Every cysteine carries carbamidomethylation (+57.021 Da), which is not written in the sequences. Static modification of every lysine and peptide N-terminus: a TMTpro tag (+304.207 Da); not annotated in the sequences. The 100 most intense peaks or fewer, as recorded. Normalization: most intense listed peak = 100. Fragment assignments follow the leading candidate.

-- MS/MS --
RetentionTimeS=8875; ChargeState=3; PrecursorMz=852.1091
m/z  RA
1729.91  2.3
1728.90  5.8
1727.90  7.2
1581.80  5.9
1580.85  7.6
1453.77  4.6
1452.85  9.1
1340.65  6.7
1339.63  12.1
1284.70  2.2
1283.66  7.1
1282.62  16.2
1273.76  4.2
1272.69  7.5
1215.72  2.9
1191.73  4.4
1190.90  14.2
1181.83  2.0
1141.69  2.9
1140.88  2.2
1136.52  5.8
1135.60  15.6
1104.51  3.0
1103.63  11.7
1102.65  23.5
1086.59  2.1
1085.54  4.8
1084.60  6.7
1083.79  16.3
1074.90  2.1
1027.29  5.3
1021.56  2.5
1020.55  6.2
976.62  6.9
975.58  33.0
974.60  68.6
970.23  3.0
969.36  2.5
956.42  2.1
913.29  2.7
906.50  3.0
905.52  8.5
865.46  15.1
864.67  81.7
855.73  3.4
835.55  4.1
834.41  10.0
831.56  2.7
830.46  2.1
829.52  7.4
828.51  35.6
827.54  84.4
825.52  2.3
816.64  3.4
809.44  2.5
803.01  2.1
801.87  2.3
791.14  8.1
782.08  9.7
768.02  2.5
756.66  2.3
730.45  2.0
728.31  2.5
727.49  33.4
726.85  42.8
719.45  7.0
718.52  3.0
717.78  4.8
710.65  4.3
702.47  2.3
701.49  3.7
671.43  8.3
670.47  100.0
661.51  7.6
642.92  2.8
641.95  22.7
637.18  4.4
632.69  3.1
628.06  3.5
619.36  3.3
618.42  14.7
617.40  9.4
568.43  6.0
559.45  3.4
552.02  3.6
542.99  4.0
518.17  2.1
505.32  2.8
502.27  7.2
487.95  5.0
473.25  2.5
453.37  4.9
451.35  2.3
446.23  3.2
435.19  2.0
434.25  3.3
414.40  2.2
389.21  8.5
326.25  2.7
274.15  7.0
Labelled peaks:
274.15 y2+
389.21 y3+
434.25 b1+
502.27 y4+
505.32 b2+
617.40 y5+
618.42 b3+
619.36 b3+ 13C
641.95 b9++
670.47 b10++
710.65 y12++
719.45 b4+
726.85 b11++
730.45 y6+
768.02 y13++
782.08 b12-H2O++
791.14 b12++
809.44 y7-H2O+
825.52 y14++
827.54 y7+
828.51 y7+ 13C
834.41 b5+
835.55 b5+ 13C
864.67 b13++
905.52 b6+
906.50 b6+ 13C
974.60 y8+
975.58 y8+ 13C
1020.55 b7+
1021.56 b7+ 13C
1083.79 b17++
1102.65 y9+
1103.63 y9+ 13C
1135.60 b8+
1136.52 b8+ 13C
1190.90 b19++
1215.72 y10+
1272.69 y11+
1273.76 y11+ 13C
1282.62 b9+
1283.66 b9+ 13C
1339.63 b10+
1340.65 b10+ 13C
1452.85 b11+
1453.77 b11+ 13C
1580.85 b12+
1581.80 b12+ 13C
1727.90 b13+
1728.90 b13+ 13C
Top hit: EALTDADDFGLQFPLDLDVR
Assignment confidence: very high, 99%
Not ruled out: nothing close
Modified residues: only the fixed ones; Elemental formula: C108[13C]7H177N25[15N]2O38; Monoisotopic mass: 2553.2923 Da; Error: +5.1 ppm; Share of listed intensity explained: 78%; Bonds covered: 19 of 19; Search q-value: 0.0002; From protein: Phospholipid scramblase 3 (PLSCR3, Q9NRY6); Protein positions: 246-265; Taxon: Homo sapiens; Precursor neutral mass: 2553.305 Da

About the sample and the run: The sample was obtained from Homo sapiens. The sample: strain: HEK293A; material: cells; extract: streptavidin pulldown of biotinylated proteins; multiplexed conditions: Galphaq(Q209L)-TurboID, Galphaq(wild type)-TurboID, TurboID-CaaX control. Cleavage enzyme: trypsin. MS/MS on Orbitrap Fusion, fragmentation by CID. Fragment tolerance: 0.5 m/z.